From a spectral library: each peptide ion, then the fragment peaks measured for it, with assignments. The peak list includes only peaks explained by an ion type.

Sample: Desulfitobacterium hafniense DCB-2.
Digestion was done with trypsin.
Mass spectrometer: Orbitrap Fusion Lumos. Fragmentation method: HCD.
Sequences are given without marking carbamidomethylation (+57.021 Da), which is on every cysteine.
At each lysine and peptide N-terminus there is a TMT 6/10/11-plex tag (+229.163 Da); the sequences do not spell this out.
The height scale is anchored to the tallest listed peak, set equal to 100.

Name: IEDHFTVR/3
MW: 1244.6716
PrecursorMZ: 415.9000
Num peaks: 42
110.072 91 immonium H
112.088 2 immonium R-NH3
120.082 31 immonium F
158.094 13 y1-NH3
173.130 21 internal TV-CO
175.120 50 y1
183.114 2 internal TV-H2O
201.125 8 internal TV
221.130 6 internal FT-CO
225.100 6 internal DH-CO
230.172 31 cleaved tag
231.115 8 internal FT-H2O
249.126 6 internal FT
253.095 6 internal DH
257.142 4 internal HF-CO
257.163 15 y2-NH3
274.190 12 y2
285.137 5 internal HF
315.262 16 a1
330.186 9 y5 2+
343.258 25 b1
353.693 5 b4-H2O 2+
357.228 3 y3-H2O
358.212 6 y3-NH3
362.699 11 b4 2+
364.129 4 internal EDH-H2O
375.238 49 y3
382.139 3 internal EDH
444.307 8 a2
472.302 29 b2
504.298 7 y4-H2O
505.282 4 y4-NH3
522.308 52 y4
569.319 2 b3-H2O
587.329 100 b3
659.368 6 y5
696.395 4 a4
706.379 4 b4-H2O
724.390 5 b4
774.396 2 y6
885.429 2 y7-H2O
903.440 3 y7
Confidence: confident

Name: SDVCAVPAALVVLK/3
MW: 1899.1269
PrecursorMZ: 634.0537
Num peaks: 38
133.044 4 immonium C(cam)
141.103 12 internal PA-CO
157.134 1 internal AL-CO
169.098 37 internal PA
171.150 3 internal VV-CO
185.129 2 internal AL
185.166 3 internal LV-CO
199.145 1 internal VV
213.161 3 internal LV
230.171 15 cleaved tag
240.135 64 internal PAA
284.198 2 internal ALV
339.204 1 internal AVPA
353.220 19 internal PAAL
359.250 1 y1-NH3
376.278 57 y1
432.231 20 b2
452.289 7 internal PAALV
489.362 61 y2
503.305 2 a3
531.300 16 b3
551.358 2 internal PAALVV
588.431 63 y3
663.336 6 a4
687.500 32 y4
691.331 34 b4
734.374 12 a5
762.368 82 b5
800.584 9 y5
833.442 12 a6
861.437 100 b6
871.621 5 y6
942.657 2 y7
1029.527 6 b8
1039.711 11 y8
1100.564 12 b9
1213.646 3 b10
1214.651 3 b10 iso1
Confidence: confident

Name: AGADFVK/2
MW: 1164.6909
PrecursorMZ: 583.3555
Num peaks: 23
120.081 3 immonium F
230.171 86 cleaved tag
244.094 4 internal GAD
273.214 17 a1
301.209 19 b1
330.236 2 a2
358.231 14 b2
376.278 47 y1
391.163 2 internal GADF
401.273 9 a3
429.269 12 b3
475.347 19 y2
544.296 100 b4
574.351 4 prec-H2O 2+
622.416 50 y3
663.370 10 a5
691.366 39 b5
720.418 1 y4-NH3
737.444 13 y4
762.439 11 a6
790.434 24 b6
808.488 3 y5
865.503 26 y6
Confidence: confident

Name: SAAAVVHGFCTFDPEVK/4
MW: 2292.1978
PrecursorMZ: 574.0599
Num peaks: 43
110.072 37 immonium H
120.081 45 immonium F
133.044 7 immonium C(cam)
185.093 5 internal DP-CO
195.089 13 internal HG
199.109 27 internal PE-CO
213.088 4 internal DP
227.104 30 internal PE
230.171 23 cleaved tag
237.136 3 internal VH
263.104 6 internal FD
294.158 4 internal VHG
317.204 4 b1
342.131 4 internal DPE
342.158 7 internal HGF
342.220 8 y4-H2O 2+
351.225 28 y4 2+
365.130 4 internal GFC
376.278 89 y1
388.242 8 b2
433.261 32 b7 2+
459.279 18 b3
461.772 69 b8 2+
475.347 100 y2
502.322 4 a4
524.183 3 internal CTFD
530.317 51 b4
535.306 31 b9 2+
586.380 16 y3-H2O
601.390 7 a5
604.390 52 y3
615.322 21 b10 2+
629.385 80 b5
656.840 25 b11-H2O 2+
665.846 5 b11 2+
700.458 4 a6
701.443 54 y4
728.454 90 b6
796.893 31 b13 2+
816.471 5 y5
837.519 4 a7
865.513 11 b7
922.535 3 b8
Confidence: confident

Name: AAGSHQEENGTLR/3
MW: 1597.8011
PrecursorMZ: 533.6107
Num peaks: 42
101.072 9 immonium Q
110.072 69 immonium H
158.093 6 y1-NH3
175.120 26 y1
230.172 8 cleaved tag
258.110 3 internal QE
266.126 3 internal HQ
271.178 6 y2-NH3
273.214 4 a1
288.205 6 y2
301.209 8 b1
318.179 5 b5-H2O 2+
327.184 15 b5 2+
372.247 10 b2
389.253 3 y3
391.214 24 b6 2+
429.269 31 b3
446.275 13 y4
455.735 10 b7 2+
464.731 7 y8-H2O 2+
488.306 32 a4
498.291 19 b4-H2O
516.301 100 b4
520.257 5 b8 2+
527.938 10 prec-NH3 3+
542.266 3 y9 2+
542.767 4 y9 2+ iso1
543.292 6 y5-NH3
560.318 26 y5
597.277 3 b10-NH3 2+
605.788 3 b10 2+
625.366 20 a5
635.350 5 b5-H2O
653.361 29 b5
671.351 7 y6-H2O
672.338 3 y6-NH3
689.361 33 y6
800.394 9 y7-H2O
818.404 53 y7
928.453 8 y8-H2O
929.440 24 y8-NH3
946.464 31 y8
Confidence: confident